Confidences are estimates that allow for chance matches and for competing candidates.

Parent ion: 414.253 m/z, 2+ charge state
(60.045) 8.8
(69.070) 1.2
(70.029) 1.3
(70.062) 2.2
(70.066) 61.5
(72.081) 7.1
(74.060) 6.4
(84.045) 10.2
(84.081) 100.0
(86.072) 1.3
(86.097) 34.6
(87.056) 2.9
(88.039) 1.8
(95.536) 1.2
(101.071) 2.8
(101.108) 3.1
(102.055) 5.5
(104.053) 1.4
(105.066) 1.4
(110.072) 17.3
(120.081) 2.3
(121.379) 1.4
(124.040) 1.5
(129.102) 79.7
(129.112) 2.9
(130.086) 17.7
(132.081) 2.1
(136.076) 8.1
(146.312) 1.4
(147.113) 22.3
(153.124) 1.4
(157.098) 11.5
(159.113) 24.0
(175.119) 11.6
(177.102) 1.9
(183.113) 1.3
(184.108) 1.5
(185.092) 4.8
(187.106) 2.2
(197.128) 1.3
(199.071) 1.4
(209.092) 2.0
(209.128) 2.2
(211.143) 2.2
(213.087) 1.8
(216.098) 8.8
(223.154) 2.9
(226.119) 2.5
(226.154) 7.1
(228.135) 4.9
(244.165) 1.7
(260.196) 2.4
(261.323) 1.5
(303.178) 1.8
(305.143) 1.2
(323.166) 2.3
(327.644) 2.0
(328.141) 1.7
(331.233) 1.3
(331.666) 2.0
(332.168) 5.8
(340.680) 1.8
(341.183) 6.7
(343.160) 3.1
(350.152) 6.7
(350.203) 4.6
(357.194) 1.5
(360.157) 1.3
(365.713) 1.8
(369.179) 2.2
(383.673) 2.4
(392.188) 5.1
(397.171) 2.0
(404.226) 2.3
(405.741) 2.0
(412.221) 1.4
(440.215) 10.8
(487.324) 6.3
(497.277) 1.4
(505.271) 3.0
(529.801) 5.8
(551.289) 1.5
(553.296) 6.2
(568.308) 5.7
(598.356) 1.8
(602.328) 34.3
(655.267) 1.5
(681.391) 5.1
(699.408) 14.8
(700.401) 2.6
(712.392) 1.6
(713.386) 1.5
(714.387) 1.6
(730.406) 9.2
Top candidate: KPDGGLIK
Chance of being right: 80%
Close rivals: n/a
Precursor neutral mass: 826.491 Da
What each peak is:
  70.066 immonium P
  84.081 immonium K-NH3
  86.097 immonium L/I
  88.039 immonium D
  101.108 a1
  129.102 y1-H2O
  130.086 y1-NH3
  147.113 y1
  209.128 b2-NH3
  226.154 b2
  228.135 int(GGL)
  244.165 y5^2+
  260.196 y2
  323.166 b3-H2O
  341.183 b3
  343.160 int(DGGL)
  350.203 y7^2+
  405.741 precursor-NH3^2+
  440.215 int(PDGGL)
  487.324 y5
  553.296 int(PDGGLI)
  568.308 b6
  681.391 b7
  699.408 y7

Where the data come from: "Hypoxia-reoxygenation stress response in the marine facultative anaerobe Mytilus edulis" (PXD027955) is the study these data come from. Organism(s): Mytilus edulis. Digestive gland mitochondria; Pro-Q Diamond phosphoprotein enrichment; short SDS-PAGE, in-gel reduction, alkylation, trypsin digestion, StageTip cleanup; nano-LC reversed phase ESI-MS/MS on Q Exactive Plus, label-free. Sample conditions: material: digestive gland mitochondria; extract: phosphoprotein enrichment; treatment: hypoxia-reoxygenation (10 min anoxia, 15 min reoxygenation). Digestion enzyme: trypsin.